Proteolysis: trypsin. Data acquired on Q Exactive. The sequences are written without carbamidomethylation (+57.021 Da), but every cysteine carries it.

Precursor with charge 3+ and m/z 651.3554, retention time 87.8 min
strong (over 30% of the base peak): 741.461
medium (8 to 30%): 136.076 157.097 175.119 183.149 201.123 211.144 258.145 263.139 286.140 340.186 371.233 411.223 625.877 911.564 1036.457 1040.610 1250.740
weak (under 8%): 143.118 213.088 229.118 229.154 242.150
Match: GDLGVEMPLEAVPLVQ(deam)KR (85%)
Precursor error: -0.2 ppm; Matched intensity: 82%; Backbone bonds with an ion: 6 of 17; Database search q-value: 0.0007; Measured neutral mass: 1951.044 Da
Matched peaks: 175.12 = y1, 741.46 = y6, 371.23 = y6++, 911.56 = y8, 1040.61 = y9, 1250.74 = y11, 625.88 = y11++, 286.14 = b3, 258.15 = a3, 157.10 = int(GV), 183.15 = int(PL-CO), 201.12 = int(DL-CO), 211.14 = int(PL), 229.12 = int(DL), 340.19 = int(PLE), 411.22 = int(PLEA)